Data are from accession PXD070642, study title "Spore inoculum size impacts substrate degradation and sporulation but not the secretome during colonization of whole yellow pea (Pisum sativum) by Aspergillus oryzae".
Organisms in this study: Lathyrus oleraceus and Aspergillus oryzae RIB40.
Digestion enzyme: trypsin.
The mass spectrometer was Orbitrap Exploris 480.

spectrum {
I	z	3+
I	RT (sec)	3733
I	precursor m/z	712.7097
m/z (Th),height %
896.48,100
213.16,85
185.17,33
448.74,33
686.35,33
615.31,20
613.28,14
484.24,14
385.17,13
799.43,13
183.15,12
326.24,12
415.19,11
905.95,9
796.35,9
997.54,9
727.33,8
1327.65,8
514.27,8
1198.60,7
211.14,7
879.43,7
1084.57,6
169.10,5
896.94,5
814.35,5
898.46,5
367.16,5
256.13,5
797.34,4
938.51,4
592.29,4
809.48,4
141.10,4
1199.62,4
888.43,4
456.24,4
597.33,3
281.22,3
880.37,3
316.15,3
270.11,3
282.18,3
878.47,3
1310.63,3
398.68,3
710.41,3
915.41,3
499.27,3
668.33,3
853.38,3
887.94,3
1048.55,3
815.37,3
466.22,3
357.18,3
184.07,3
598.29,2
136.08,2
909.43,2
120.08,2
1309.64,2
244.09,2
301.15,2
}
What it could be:
#1 VLIPASEVENSTPLATVNN[-17.0265]GK (50%)
#2 VLIPASEVENSTPLATVN[-17.0265]NGK (20%)
Matched peaks (top candidate): 141.10 int PA-CO | 169.10 int PA | 183.15 int IP-CO | 185.17 a2 | 211.14 int IP | 213.16 b2 | 244.09 int EN | 256.13 int PAS | 282.18 int IPA | 301.15 y3 | 316.15 int SEV | 326.24 b3 | 385.17 int PASE | 415.19 y4 | 448.74 y9(2+) | 484.24 int PASEV | 499.27 y10(2+) | 514.27 y5 | 598.29 y6-NH3 | 613.28 int PASEVE | 615.31 y6 | 668.33 y7-H2O | 686.35 y7 | 710.41 b7 | 799.43 y8 | 809.48 b8 | 878.47 y9-H2O | 896.48 y9 | 896.94 y18-H2O(2+) | 905.95 y18(2+) | 938.51 b9 | 997.54 y10 | 1084.57 y11 | 1198.60 y12 | 1309.64 y13-H2O | 1310.63 y13-NH3 | 1327.65 y13